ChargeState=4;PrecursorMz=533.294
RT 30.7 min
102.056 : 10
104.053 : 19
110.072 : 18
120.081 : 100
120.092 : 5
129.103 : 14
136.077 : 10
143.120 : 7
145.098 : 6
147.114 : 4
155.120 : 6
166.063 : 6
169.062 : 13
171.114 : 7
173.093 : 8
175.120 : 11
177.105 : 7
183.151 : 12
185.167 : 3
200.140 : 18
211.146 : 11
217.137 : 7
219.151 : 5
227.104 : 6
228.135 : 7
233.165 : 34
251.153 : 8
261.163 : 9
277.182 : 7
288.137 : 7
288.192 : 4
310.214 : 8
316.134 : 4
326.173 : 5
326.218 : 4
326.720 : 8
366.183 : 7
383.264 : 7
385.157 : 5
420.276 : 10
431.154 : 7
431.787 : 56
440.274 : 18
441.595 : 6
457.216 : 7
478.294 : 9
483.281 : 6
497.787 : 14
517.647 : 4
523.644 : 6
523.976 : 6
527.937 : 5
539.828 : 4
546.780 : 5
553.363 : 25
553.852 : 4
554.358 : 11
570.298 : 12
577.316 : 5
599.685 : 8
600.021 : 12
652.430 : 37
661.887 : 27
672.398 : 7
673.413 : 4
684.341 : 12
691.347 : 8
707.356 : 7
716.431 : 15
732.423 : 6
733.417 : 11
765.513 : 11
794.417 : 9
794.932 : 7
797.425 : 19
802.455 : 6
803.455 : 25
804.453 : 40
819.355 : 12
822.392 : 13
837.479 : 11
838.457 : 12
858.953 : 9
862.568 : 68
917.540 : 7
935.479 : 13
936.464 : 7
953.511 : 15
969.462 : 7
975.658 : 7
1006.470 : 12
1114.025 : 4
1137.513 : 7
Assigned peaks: [(175.12, "y1"), (440.27, "y3"), (553.36, "y4"), (277.18, "y4++"), (652.43, "y5"), (326.72, "y5++"), (765.51, "y6"), (383.26, "y6++"), (862.57, "y7"), (431.79, "y7++"), (288.19, "y7+++"), (975.66, "y8"), (553.85, "y9++"), (716.43, "y12++"), (523.64, "y13+++"), (599.69, "y15+++"), (169.06, "b2-H2O"), (316.13, "b3-H2O"), (431.15, "b4-H2O"), (1006.47, "b9-H2O"), (1137.51, "b10-H2O"), (102.06, "a1"), (183.15, "internal IP-CO"), (211.15, "internal IP"), (227.10, "internal PE"), (251.15, "internal IH"), (310.21, "internal PLV"), (326.17, "internal PEV"), (457.22, "internal PEVM"), (570.30, "internal PEVMI"), (104.05, "M immonium"), (110.07, "H immonium"), (120.08, "F immonium"), (523.98, "y13+++ iso1"), (600.02, "y15+++ iso1")]
Candidate: EGFDIHPEVMIPLVIHKR [high, 90%]
PTMs: none | Cleavages seen: 11 of 17 | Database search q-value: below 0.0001 | Source protein: Pyruvate, phosphate dikinase (DEACI_1288, A0A8S0X7P4) | Residues the ladder does not order: E1-F3, D4-I5, P7-V9, H16-K17

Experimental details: In terms of species, the sample is from Acididesulfobacillus acetoxydans. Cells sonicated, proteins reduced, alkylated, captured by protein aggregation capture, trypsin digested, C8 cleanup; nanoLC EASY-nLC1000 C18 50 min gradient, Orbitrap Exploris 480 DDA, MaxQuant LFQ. Conditions of this sample: strain: DSM 29876; material: cells; medium: anoxic basal medium with glycerol and yeast extract; time: mid-exponential phase; treatment: nitrate as electron acceptor (20 mM nitrate). Digest: trypsin. How were the spectra acquired? On Orbitrap Exploris 480, using HCD.